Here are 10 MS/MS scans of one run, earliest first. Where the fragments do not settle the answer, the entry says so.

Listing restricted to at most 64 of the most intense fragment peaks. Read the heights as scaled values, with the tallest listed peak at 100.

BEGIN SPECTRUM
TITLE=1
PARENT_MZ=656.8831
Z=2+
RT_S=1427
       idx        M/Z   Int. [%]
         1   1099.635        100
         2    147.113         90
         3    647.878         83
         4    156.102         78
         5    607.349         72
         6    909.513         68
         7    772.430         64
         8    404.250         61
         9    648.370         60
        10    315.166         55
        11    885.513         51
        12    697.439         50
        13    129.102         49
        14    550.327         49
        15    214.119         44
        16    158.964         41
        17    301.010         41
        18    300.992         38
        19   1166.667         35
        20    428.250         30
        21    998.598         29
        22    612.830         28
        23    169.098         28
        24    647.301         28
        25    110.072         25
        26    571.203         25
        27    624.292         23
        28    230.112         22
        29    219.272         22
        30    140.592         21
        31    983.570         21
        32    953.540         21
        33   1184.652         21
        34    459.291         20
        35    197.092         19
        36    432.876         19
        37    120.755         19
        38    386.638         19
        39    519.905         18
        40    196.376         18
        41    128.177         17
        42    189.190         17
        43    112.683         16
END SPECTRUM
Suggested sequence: VNTLIRPDGK(lac)K [fairly high]
Mass error: +0.5 ppm | Share of listed intensity explained: 53% | Bond coverage: 8 of 10 | Neutral mass: 1311.752 Da
Identified fragments:
ion	m/z
y1 +K	147.113
y3 +GK(lac)	404.250
y6 +RPD	772.430
y7 +I	885.513
y8 +L	998.598
y9++ +T	550.327
y10++ +N	607.349
b2 +VN	214.119
b3 +T	315.166
b4 +L	428.250
b6 +IR	697.439
b8 +PD	909.513
y1-H2O	129.102
b2-NH3	197.092
precursor-H2O++	647.878
precursor-NH3++	648.370

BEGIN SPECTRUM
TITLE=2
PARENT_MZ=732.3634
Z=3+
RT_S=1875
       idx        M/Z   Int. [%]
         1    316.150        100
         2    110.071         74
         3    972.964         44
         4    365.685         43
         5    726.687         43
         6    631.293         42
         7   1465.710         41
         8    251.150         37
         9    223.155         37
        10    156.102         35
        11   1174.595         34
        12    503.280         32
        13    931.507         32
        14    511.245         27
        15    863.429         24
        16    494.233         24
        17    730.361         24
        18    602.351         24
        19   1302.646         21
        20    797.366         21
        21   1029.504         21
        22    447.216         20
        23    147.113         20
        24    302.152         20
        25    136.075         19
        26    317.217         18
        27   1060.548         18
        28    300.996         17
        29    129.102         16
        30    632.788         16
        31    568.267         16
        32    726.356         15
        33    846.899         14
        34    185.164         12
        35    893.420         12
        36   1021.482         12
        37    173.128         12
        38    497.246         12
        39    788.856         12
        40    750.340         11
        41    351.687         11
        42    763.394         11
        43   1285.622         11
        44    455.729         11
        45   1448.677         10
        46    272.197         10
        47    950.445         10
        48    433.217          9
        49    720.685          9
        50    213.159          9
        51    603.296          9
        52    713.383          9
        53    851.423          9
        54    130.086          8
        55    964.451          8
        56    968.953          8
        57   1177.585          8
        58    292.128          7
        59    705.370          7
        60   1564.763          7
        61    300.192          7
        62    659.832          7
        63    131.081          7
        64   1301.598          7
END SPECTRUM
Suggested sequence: HIDGAHVYQNEK(lac)EVGEGLK [fairly high]
Mass error: +1.3 ppm | Share of listed intensity explained: 79% | Bond coverage: 13 of 18 | Neutral mass: 2194.068 Da
Identified fragments:
ion	m/z
y1 +K	147.113
y3 +GL	317.217
y5 +GE	503.280
y6 +V	602.351
y8 +K(lac)E	931.507
y9 +E	1060.548
y10 +N	1174.595
y11 +Q	1302.646
y12 +Y	1465.710
y14++ +HV	851.423
y17++ +DGA	972.964
y18++ +I	1029.504
b2 +HI	251.150
b5 +DGA	494.233
b6 +H	631.293
b6++	316.150
b7 +V	730.361
b7++	365.685
b8 +Y	893.420
b8++	447.216
b9 +Q	1021.482
b9++	511.245
b10++ +N	568.267
b11++ +E	632.788
b13++ +K(lac)E	797.366
b14++ +V	846.899
y1-H2O	129.102
y1-NH3	130.086
y3-NH3	300.192
y7-H2O	713.383
y11-NH3	1285.622
y12-NH3	1448.677
y17-NH3++	964.451
b13-NH3++	788.856
a2	223.155
a6	603.296
precursor-H2O+++	726.356
precursor-NH3+++	726.687
YQ internal	292.128
immonium H	110.071
immonium Y	136.075

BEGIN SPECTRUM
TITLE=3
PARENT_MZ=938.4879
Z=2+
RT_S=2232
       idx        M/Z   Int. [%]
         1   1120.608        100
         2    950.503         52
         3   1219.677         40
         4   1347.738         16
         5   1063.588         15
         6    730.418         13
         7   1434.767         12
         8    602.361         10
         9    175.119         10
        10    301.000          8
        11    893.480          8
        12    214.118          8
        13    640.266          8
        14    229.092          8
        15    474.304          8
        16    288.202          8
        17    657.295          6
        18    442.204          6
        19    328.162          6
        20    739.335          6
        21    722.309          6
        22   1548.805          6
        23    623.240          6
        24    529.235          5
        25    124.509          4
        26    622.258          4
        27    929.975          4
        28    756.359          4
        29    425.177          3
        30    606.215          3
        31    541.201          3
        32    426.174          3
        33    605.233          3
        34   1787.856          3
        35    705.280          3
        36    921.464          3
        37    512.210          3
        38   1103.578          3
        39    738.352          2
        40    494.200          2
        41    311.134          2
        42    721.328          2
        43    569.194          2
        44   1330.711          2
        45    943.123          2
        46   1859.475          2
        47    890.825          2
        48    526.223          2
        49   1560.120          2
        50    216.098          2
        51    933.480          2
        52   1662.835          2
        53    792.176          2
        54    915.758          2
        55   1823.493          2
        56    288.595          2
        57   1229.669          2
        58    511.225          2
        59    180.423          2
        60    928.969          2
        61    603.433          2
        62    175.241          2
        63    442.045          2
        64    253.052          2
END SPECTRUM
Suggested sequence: VNNNSQVGLGYQQK(cm)LR [medium]
Neutral mass: 1874.961 Da
Identified fragments:
ion	m/z
y1 +R	175.119
y2 +L	288.202
y3 +K(cm)	474.304
y4 +Q	602.361
y5 +Q	730.418
y6 +Y	893.480
y7 +G	950.503
y8 +L	1063.588
y9 +G	1120.608
y10 +V	1219.677
y11 +Q	1347.738
y12 +S	1434.767
y13 +N	1548.805
b2 +VN	214.118
b3 +N	328.162
b4 +N	442.204
b5 +S	529.235
b6 +Q	657.295
b7 +V	756.359
y7-NH3	933.480
y9-NH3	1103.578
y11-NH3	1330.711
b3-NH3	311.134
b4-NH3	425.177
b5-H2O	511.225
b5-NH3	512.210
b6-NH3	640.266
b7-H2O	738.352
b7-NH3	739.335
precursor-NH3++	929.975
SQ internal	216.098
NN internal	229.092

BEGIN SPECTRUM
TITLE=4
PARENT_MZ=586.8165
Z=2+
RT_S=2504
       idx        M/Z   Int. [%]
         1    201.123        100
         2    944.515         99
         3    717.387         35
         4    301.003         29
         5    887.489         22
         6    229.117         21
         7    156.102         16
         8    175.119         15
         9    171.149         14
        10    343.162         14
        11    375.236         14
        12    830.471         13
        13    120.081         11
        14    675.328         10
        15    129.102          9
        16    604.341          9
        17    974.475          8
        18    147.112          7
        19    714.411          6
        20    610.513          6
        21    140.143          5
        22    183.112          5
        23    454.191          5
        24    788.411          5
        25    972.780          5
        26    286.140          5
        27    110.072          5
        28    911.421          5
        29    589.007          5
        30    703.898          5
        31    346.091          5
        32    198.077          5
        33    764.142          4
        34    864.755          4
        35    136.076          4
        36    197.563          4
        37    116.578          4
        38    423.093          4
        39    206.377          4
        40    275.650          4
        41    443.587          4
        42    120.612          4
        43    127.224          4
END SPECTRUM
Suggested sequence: DIGGLENVK(lac)R [fairly high]
Mass error: -1.1 ppm | Share of listed intensity explained: 60% | Bond coverage: 6 of 9 | Neutral mass: 1171.618 Da
Identified fragments:
ion	m/z
y1 +R	175.119
y2 +K(lac)	375.236
y5 +ENV	717.387
y6 +L	830.471
y7 +G	887.489
y8 +G	944.515
b2 +DI	229.117
b3 +G	286.140
b4 +G	343.162
a2	201.123

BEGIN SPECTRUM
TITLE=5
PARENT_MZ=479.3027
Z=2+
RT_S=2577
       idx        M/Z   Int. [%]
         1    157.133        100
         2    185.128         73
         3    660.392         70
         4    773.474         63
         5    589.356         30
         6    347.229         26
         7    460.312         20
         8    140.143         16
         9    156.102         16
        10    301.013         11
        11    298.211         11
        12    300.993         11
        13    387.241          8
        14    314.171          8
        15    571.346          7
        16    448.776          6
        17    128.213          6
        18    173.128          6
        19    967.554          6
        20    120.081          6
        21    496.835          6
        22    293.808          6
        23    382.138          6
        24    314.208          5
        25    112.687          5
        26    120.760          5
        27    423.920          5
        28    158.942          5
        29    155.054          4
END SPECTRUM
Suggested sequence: ALLAELK(lac)K [low] / ALLAELKK(lac) [very low]
The site of the modification is ambiguous.
Neutral mass: 956.591 Da
Identified fragments for the first candidate:
ion	m/z
y2 +K(lac)K	347.229
y3 +L	460.312
y4 +E	589.356
y5 +A	660.392
y6 +L	773.474
y6++	387.241
b2 +AL	185.128
b3 +L	298.211
y4-H2O	571.346
a2	157.133
LAE internal	314.171
LK(lac) internal	314.208

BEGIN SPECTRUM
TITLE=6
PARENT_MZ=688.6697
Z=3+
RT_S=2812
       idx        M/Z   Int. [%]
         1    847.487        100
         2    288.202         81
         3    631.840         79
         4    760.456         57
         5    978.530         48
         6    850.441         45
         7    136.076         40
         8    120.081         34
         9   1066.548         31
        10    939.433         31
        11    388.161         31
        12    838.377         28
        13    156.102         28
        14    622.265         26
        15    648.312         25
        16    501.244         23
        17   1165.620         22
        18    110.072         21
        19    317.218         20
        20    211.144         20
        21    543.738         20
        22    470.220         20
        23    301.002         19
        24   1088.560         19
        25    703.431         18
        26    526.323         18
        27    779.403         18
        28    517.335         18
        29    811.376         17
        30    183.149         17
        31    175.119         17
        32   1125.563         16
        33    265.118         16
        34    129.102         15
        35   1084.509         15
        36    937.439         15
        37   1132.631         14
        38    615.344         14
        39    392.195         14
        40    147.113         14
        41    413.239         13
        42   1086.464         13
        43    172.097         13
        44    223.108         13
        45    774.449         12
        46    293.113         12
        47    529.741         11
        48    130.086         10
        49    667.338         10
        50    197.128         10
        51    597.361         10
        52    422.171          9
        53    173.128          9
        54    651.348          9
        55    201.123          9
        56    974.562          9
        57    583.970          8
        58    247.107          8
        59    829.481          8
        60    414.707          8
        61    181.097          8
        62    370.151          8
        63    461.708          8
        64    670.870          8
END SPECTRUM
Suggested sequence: SYHIFYQM(ox)MSGSVK(lac)GLK [fairly high]
Mass error: +0.8 ppm | Share of listed intensity explained: 47% | Bond coverage: 12 of 16 | Neutral mass: 2062.987 Da
Identified fragments:
ion	m/z
y1 +K	147.113
y3 +GL	317.218
y4 +K(lac)	517.335
y6 +SV	703.431
y7 +G	760.456
y8 +S	847.487
y9 +M	978.530
y10 +M(ox)	1125.563
b3 +SYH	388.161
b4 +I	501.244
b5 +F	648.312
b6 +Y	811.376
b7 +Q	939.433
b7++	470.220
b8 +M(ox)	1086.464
b8++	543.738
y1-H2O	129.102
y1-NH3	130.086
y8-H2O	829.481
b3-H2O	370.151
b7-NH3++	461.708
a2	223.108
precursor-CH4SO+++	667.338
immonium H	110.072
immonium F	120.081
immonium Y	136.076

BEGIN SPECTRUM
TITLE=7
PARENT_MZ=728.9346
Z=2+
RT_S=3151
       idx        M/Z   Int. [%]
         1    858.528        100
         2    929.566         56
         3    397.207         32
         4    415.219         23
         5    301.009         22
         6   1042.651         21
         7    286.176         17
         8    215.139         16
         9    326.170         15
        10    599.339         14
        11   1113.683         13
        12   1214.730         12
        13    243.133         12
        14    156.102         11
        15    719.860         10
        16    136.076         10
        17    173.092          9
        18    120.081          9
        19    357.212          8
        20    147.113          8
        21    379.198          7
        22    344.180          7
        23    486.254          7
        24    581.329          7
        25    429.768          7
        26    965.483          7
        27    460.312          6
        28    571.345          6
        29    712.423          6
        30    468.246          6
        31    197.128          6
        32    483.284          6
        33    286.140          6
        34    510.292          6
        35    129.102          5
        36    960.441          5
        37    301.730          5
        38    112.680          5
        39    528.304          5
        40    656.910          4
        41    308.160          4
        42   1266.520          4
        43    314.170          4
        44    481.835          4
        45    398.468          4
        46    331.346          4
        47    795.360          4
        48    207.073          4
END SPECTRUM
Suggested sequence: EITALAPSTIK(lac)IK [fairly high]
Mass error: -0.1 ppm | Share of listed intensity explained: 73% | Bond coverage: 7 of 12 | Neutral mass: 1455.855 Da
Identified fragments:
ion	m/z
y1 +K	147.113
y3 +K(lac)I	460.312
y7	858.528
y7++	429.768
y8 +A	929.566
y9 +L	1042.651
y10 +A	1113.683
y11 +T	1214.730
b2 +EI	243.133
b3 +T	344.180
b4 +A	415.219
b5 +L	528.304
b6 +A	599.339
y1-H2O	129.102
b3-H2O	326.170
b4-H2O	397.207
b5-H2O	510.292
b6-H2O	581.329
a2	215.139
a6	571.345
TA internal	173.092
PST internal	286.140
ITA internal	286.176
TALA internal	357.212
PSTIK(lac)I internal	712.423

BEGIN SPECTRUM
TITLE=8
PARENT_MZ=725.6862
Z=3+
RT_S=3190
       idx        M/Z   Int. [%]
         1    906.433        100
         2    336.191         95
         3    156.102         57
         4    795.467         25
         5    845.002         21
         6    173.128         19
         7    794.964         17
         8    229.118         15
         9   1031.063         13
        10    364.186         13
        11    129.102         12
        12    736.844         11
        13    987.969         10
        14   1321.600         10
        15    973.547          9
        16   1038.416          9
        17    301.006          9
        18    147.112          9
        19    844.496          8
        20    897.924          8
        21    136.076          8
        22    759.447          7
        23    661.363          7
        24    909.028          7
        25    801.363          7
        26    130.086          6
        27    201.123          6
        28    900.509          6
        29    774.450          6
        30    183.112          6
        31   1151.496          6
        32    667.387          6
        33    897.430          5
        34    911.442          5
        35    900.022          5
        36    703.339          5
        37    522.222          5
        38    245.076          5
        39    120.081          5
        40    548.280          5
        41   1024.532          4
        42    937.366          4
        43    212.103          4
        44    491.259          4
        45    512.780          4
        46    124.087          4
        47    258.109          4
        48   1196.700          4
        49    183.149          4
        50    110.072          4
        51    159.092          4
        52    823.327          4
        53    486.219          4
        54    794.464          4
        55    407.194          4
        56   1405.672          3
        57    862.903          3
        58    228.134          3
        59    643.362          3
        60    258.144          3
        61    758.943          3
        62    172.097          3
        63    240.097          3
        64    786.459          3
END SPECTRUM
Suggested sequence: K(hib)YPIEHGIITNWDDMEK [low]
Neutral mass: 2174.037 Da
Identified fragments:
ion	m/z
y1 +K	147.112
y3 +ME	407.194
y4 +D	522.222
y6 +WD	823.327
y7 +N	937.366
y8 +T	1038.416
y9 +I	1151.496
y11 +GI	1321.600
b8	1024.532
b8++	512.780
y1-H2O	129.102
y1-NH3	130.086
y2-H2O	258.144
immonium H	110.072
immonium Y	136.076
immonium W	159.092

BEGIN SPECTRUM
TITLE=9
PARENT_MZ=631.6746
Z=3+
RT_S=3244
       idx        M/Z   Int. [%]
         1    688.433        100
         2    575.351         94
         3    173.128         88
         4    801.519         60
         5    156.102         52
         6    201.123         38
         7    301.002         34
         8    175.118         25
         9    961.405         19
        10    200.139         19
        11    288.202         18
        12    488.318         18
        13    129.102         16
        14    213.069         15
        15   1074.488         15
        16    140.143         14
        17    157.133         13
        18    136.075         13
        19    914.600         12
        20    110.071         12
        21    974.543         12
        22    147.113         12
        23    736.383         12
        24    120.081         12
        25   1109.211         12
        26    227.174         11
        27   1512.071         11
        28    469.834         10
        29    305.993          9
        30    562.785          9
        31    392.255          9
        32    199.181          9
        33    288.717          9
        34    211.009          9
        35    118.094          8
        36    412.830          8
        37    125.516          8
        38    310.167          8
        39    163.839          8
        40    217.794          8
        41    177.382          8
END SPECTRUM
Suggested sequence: SLGGGTGSGM(ox)GTLLISK(lac)IR [very low] / SLGGGTGSGM(ox)GTLIISK(lac)IR [very low]
Mass alone cannot separate the I and L versions.
Neutral mass: 1892.002 Da
Identified fragments for the first candidate:
ion	m/z
y1 +R	175.118
y2 +I	288.202
y3 +K(lac)	488.318
y4 +S	575.351
y5 +I	688.433
y6 +L	801.519
y7 +L	914.600
b2 +SL	201.123
y6-H2O++	392.255
b12-H2O	961.405
b13-H2O	1074.488
a2	173.128
LL-CO internal	199.181
LL internal	227.174

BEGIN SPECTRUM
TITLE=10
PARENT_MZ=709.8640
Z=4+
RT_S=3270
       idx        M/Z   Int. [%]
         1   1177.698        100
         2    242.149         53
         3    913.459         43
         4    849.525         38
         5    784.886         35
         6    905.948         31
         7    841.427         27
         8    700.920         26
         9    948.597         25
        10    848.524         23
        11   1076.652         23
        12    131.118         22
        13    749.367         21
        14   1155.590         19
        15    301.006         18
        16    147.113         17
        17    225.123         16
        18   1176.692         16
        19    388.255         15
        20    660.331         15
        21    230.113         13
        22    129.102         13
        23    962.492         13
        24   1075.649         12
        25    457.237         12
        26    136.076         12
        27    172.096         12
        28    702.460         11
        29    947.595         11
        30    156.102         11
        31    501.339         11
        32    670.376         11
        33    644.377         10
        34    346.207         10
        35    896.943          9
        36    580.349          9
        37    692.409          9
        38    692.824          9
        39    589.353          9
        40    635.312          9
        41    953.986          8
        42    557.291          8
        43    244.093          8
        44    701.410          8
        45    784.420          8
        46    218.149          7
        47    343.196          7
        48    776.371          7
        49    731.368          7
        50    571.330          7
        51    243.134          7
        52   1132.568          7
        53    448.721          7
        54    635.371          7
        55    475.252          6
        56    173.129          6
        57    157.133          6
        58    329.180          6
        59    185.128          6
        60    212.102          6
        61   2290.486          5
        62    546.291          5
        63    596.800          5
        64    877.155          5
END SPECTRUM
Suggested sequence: KLEADINELEIALDHAN(deam)K(hib)ANAEAQK isolated at M+1 [low]
Neutral mass: 2835.427 Da (M+1 peak)
Identified fragments:
ion	m/z
y1 +K	147.113
y3 +AQ	346.207
y4 +E	475.252
y5 +A	546.291
y6 +N	660.331
y7 +A	731.368
b5	557.291
b6 +I	670.376
b7 +N	784.420
b8 +E	913.459
b8++	457.237
b10 +LE	1155.590
y1-H2O	129.102
y3-NH3	329.180
y16-NH3++	896.943
b8-NH3++	448.721

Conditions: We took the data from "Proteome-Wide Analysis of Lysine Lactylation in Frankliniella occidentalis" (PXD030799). The sample comes from Frankliniella sp. BIOUG14947-G11. The sample: material: whole insect; extract: anti-lactyllysine immunoaffinity enrichment. Peptides were produced with trypsin as the protease. The spectra come from Q Exactive HF, and fragmentation was by HCD.